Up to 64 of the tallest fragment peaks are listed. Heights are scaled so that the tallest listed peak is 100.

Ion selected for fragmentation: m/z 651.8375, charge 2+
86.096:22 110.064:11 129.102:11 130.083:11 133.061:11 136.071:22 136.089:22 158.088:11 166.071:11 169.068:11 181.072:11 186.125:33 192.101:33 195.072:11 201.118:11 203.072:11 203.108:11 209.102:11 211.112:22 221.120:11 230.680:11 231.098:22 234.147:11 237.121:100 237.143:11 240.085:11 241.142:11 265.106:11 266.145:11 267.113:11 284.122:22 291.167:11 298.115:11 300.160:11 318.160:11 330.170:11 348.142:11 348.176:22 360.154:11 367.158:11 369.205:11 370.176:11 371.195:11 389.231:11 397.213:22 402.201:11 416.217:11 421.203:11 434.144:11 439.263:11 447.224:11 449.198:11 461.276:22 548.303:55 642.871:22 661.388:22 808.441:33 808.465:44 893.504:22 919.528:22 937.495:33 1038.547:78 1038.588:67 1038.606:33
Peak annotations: y2 +SK (234.147); y3 +G (291.167); y5 +LG (461.276); y6 +S (548.303); y7 +L (661.388); y8 +F (808.465); y9 +E (937.495); y10 +T (1038.547); y1-H2O (129.102); y6-NH3 2+ (266.145); a2 (237.121); immonium L/I (86.096)
Best hit: TYTEFLSLGGSK (prob. 99%)
Modified residues: none
Elemental formula: C59H91N13O20
Theoretical neutral mass: 1301.6503 Da
Share of listed intensity explained: 34%
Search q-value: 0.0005
Measured neutral mass: 1301.660 Da

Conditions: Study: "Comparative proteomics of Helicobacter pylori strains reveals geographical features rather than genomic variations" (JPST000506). Sample details: organism: Helicobacter pylori. Protein digestion was performed with trypsin.